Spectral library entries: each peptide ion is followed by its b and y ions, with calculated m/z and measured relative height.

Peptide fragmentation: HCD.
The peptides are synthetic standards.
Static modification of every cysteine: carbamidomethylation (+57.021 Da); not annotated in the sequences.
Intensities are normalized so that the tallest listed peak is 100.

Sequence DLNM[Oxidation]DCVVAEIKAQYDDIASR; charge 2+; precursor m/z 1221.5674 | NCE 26
175.119 28 y1
262.151 24 y2
333.188 26 y3
343.161 16 b3
446.272 72 y4
490.197 19 b4
561.299 59 y5
605.224 23 b5
676.326 32 y6
839.389 44 y7
864.323 22 b7
919.459 32 y16++
967.448 51 y8
1034.428 15 b9
1038.485 100 y9
1090.996 13 b19++
1164.054 20 y20++
1166.580 76 y10
1276.555 17 b11
1279.664 51 y11
1408.707 33 y12
1475.687 16 b13
1479.744 66 y13
1578.812 35 y14

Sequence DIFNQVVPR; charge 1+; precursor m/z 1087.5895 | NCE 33
175.119 9 y1
229.118 13 b2
272.172 44 y2
371.240 12 y3
376.187 18 b3
470.309 9 y4
490.230 22 b4
598.367 8 y5
618.288 63 b5
712.410 5 y6
717.357 38 b6
816.425 10 b7
859.478 6 y7
972.562 100 y8

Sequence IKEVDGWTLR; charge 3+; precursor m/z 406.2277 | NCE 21
175.119 6 y1
195.129 10 y3++
242.186 6 b2
288.169 6 y4++
288.203 24 y2
293.166 6 b5++
316.679 2 y5++
321.676 2 b6++
371.229 3 b3
374.193 1 y6++
389.251 100 y3
414.716 7 b7++
465.240 1 b8++
470.297 4 b4
552.296 26 y9++
575.330 9 y4
585.324 7 b5
632.352 10 y5
642.346 9 b6
747.378 3 y6
828.425 7 b7
846.447 1 y7
929.473 1 b8
975.489 1 y8

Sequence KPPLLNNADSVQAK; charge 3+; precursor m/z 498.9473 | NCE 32
147.113 26 y1
218.150 27 y2
226.155 19 b2
323.208 4 b3
324.172 3 y6++
346.208 30 y3
359.690 2 y7++
389.235 5 b7++
436.292 52 b4
445.277 28 y4
532.309 74 y5
549.376 39 b5
647.336 100 y6
663.419 20 b6
718.373 36 y7
777.462 21 b7
832.416 10 y8
848.499 3 b8
946.459 5 y9

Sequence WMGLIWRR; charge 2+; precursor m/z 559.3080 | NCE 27
175.119 100 y1
318.127 33 b2
400.748 30 y6++
466.268 25 y7++
488.233 25 b4
517.299 22 y3
800.489 48 y6
931.529 30 y7
943.497 64 b7

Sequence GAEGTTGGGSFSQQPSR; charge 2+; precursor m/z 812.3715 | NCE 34
129.066 17 b2
175.119 12 y1
258.108 6 b3
262.151 7 y2
315.130 7 b4
359.204 71 y3
416.178 7 b5
487.262 21 y4
615.321 12 y5
702.353 32 y6
849.421 22 y7
936.453 21 y8
993.475 29 y9
1050.496 46 y10
1107.518 100 y11
1208.565 57 y12
1309.613 8 y13
1366.635 13 y14

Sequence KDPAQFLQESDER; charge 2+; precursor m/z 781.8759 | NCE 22
175.119 9 y1
244.129 31 b2
304.162 78 y2
412.219 4 b4
506.221 9 y4
540.278 11 b5
635.263 3 y5
660.315 100 y11++
687.346 3 b6
717.828 44 y12++
763.322 18 y6
800.430 4 b7
876.406 14 y7
928.489 3 b8
1023.474 18 y8
1057.531 10 b9
1259.590 57 b11
1319.623 50 y11
1434.650 10 y12